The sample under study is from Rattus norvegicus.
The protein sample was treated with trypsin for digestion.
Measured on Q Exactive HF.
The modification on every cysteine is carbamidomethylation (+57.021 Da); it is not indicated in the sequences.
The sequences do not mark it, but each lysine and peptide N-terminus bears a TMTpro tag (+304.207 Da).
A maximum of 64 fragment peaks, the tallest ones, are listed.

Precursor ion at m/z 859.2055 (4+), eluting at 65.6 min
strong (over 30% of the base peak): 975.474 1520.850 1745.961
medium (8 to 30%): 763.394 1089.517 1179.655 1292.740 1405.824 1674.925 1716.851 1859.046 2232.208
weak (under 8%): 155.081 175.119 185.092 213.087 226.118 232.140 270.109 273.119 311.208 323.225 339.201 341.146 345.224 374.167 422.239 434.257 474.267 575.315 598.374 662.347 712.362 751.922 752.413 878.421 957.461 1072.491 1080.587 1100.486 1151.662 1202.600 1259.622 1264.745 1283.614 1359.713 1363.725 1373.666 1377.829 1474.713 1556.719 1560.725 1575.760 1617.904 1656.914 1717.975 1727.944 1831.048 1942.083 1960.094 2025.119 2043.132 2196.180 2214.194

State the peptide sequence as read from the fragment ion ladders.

The 4+ precursor at m/z 859.2055 corresponds to a neutral mass of 3432.793 Da.

y ions in order from the C-terminus, measured from water plus a proton (19.018):
y1 175.119: +156.101 = R
y2 232.140: +57.021 = G
y3 345.224: +113.084 = L/I
y4 474.267: +129.043 = E
y5 575.315: +101.048 = T
y6 662.347: +87.032 = S
y7 763.394: +101.047 = T
y8 878.421: +115.027 = D
y9 975.474: +97.053 = P
y10 1089.517: +114.043 = N
y11 1202.600: +113.083 = L/I
y12 1259.622: +57.022 = G
y13 1373.666: +114.044 = N
y14 1474.713: +101.047 = T
y15 1575.760: +101.047 = T
Gap from the last y ion to MH+: 1858.04 = a stretch that the mass alone does not identify

For the b series, read from the N-terminus and start from a proton (1.007):
b2 598.374: +597.367 = possibly H + R, after taking off the terminal +304.21 (order not shown)
b 1080.587: +482.213 = a stretch that the mass alone does not identify
b 1179.655: +99.068 = V
b 1292.740: +113.085 = L/I
b 1405.824: +113.084 = L/I
b 1520.850: +115.026 = D
b 1617.904: +97.054 = P
b 1674.925: +57.021 = G
b 1745.961: +71.036 = A
b 1859.046: +113.085 = L/I
b 1960.094: +101.048 = T
b 2232.208: +272.114 = a stretch that the mass alone does not identify

Putting the steps together: {597.367}{482.213}VLLDPGALTTNGLNPDTSTELGR. This is not a full sequence. L stands for leucine or isoleucine, which have the same mass.

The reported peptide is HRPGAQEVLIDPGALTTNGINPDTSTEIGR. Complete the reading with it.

[TMTpro]-HR weighs 597.367, for the gap of 597.367.
PGAQE weighs 482.213, for the gap of 482.213.
Total: 3432.792 Da calculated, 3432.793 Da from the precursor.

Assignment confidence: firm, 99%
Fragment matches: 175.119 [y1 +R], 232.140 [y2 +G], 345.224 [y3 +I], 474.267 [y4 +E], 575.315 [y5 +T], 662.347 [y6 +S], 763.394 [y7 +T], 878.421 [y8 +D], 975.474 [y9 +P], 1089.517 [y10 +N], 1202.600 [y11 +I], 1259.622 [y12 +G], 1373.666 [y13 +N], 1474.713 [y14 +T], 1575.760 [y15 +T], 598.374 [b2 +HR], 1080.587 [b7], 1179.655 [b8 +V], 1292.740 [b9 +L], 1405.824 [b10 +I], 1520.850 [b11 +D], 1617.904 [b12 +P], 1674.925 [b13 +G], 1745.961 [b14 +A], 1859.046 [b15 +L], 1960.094 [b16 +T], 2232.208 [b19 +TNG], 957.461 [y9-H2O], 1072.491 [y10-NH3], 751.922 [b11-H2O^2], 752.413 [b11-NH3^2], 1656.914 [b13-H2O], 1727.944 [b14-H2O], 1942.083 [b16-H2O], 2043.132 [b17-H2O], 2214.194 [b19-H2O], 1151.662 [a8], 1264.745 [a9], 1377.829 [a10], 1717.975 [a14], 1831.048 [a15], 155.081 [internal PG], 185.092 [internal DP-CO], 213.087 [internal DP], 226.118 [internal PGA], 270.109 [internal DPG], 273.119 [internal TNG], 339.201 [internal PGAL], 341.146 [internal DPGA], 374.167 [internal TTNG]